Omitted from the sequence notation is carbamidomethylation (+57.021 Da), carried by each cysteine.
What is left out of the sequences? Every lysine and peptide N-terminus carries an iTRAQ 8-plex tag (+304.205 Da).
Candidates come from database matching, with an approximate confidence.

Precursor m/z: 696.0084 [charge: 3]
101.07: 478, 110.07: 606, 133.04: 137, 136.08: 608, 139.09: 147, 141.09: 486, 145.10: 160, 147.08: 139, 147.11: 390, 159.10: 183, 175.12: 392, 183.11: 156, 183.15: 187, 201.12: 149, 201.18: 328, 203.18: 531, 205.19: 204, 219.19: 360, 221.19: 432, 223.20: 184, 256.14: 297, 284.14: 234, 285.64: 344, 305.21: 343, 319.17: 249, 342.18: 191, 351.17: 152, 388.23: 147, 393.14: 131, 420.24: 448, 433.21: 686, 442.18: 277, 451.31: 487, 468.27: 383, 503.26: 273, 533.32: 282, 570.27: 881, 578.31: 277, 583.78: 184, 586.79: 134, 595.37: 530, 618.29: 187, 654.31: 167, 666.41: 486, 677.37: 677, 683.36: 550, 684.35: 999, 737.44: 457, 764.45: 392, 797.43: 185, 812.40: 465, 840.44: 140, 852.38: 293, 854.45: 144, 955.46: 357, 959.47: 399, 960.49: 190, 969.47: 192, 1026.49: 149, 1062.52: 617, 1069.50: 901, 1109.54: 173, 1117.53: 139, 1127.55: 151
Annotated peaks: 110.07 (imm. H) | 136.08 (imm. Y) | 175.12 (y1) | 285.64 (y5 2+) | 319.17 (y3) | 342.18 (y6 2+) | 433.21 (y4) | 468.27 (b1) | 570.27 (y5) | 683.36 (y6) | 684.35 (b3) | 797.43 (b4) | 812.40 (y7) | 854.45 (b5) | 959.47 (y8) | 969.47 (b6) | 1026.49 (b7) | 1109.54 (b8-H2O) | 1117.53 (y10) | 1127.55 (b8)
Best hit: YTDLGDGTFELHNSGR
P(correct): 0.99
Chemical formula: C83[13C]7H136N25[15N]O31
Calculated mass: 2085.0070 Da
Mass error: -1.7 ppm
Intensity explained: 37%
Bonds covered: 13 of 15
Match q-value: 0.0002
Precursor neutral mass: 2085.003 Da
Order taken from the database: T2-D3, S14-G15

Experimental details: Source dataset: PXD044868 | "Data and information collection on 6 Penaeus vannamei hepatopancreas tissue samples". The sample under study is from Penaeus vannamei. For digestion, trypsin was used. The spectra were recorded on Q Exactive HF.